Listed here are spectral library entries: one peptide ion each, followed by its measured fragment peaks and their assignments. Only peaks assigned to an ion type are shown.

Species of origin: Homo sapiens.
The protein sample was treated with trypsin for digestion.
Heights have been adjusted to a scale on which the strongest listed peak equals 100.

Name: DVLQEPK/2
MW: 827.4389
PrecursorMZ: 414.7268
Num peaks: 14
147.113 8 y1
187.108 100 a2
215.102 13 b2
226.155 6 y2-H2O
242.150 9 LQ internal
244.165 41 y2
258.109 2 QE internal
355.198 17 y3-H2O
371.191 5 LQE internal
373.208 6 y3
483.256 5 y4-H2O
484.241 11 y4-NH3
501.271 19 y4
614.350 58 y5
Est. probability: 99%

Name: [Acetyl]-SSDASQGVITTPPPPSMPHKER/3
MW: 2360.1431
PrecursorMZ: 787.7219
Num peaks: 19
175.119 4 y1
199.070 2 b2-H2O
203.065 2 SD internal
274.102 2 SDA internal
314.097 5 b3-H2O
332.108 7 b3
403.144 9 b4
490.178 3 b5
666.372 3 y5
675.255 11 b7
774.316 2 b8
981.492 8 y8
1078.545 40 y9
1175.599 40 y10
1272.651 100 y11
1373.694 6 y12
1474.734 3 y13
1587.813 4 y14
1743.889 3 y16
Est. probability: 99%

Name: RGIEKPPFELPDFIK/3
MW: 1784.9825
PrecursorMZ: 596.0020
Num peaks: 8
147.113 83 y1
260.196 21 y2
341.208 31 b6^2+
456.260 16 b4
584.352 100 b5
619.342 50 y5
1054.569 32 b9
1379.729 92 b12
Est. probability: 99%

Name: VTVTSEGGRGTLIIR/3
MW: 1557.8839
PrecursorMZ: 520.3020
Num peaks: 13
173.128 26 a2
175.119 15 y1
183.113 9 b2-H2O
201.123 16 b2
282.180 3 b3-H2O
671.381 3 y13-NH3^2+
925.550 4 y9-NH3
942.588 7 y9
1071.624 4 y10
1158.658 25 y11
1259.707 75 y12
1358.774 100 y13
1459.820 64 y14
Est. probability: 99%